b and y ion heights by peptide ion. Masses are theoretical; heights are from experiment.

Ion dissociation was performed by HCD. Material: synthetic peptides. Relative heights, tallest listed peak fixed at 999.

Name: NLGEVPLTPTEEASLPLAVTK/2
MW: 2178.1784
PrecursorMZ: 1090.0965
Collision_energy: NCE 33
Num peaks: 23
147.113 39 y1+
228.134 786 b2+
248.160 143 y2+
285.156 260 b3+
347.229 89 y3+
414.198 946 b4+
418.266 109 y4+
513.267 218 b5+
628.403 999 y6+
678.374 148 y13++
728.898 79 y14++
741.487 136 y7+
824.451 88 b8+
828.519 160 y8+
833.967 195 y16++
883.501 70 y17++
899.556 141 y9+
1028.599 79 y10+
1157.641 87 y11+
1355.742 684 y13+
1456.789 199 y14+
1569.873 48 y15+
1666.926 808 y16+

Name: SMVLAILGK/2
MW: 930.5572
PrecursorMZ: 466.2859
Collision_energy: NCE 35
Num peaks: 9
147.113 565 y1+
204.134 456 y2+
219.080 999 b2+
317.218 676 y3+
318.148 276 b3+
430.302 285 y4+
501.340 540 y5+
614.424 778 y6+
713.492 823 y7+

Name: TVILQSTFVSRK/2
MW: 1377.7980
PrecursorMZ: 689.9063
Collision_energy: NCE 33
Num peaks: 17
147.113 99 y1+
201.123 999 b2+
303.214 38 y2+
314.207 602 b3+
390.246 121 y3+
427.292 87 b4+
476.764 97 y8++
489.314 82 y4+
533.306 212 y9++
589.848 270 y10++
636.383 166 y5+
639.382 30 y11++
737.430 221 y6+
824.462 896 y7+
952.521 867 y8+
1065.605 704 y9+
1178.689 395 y10+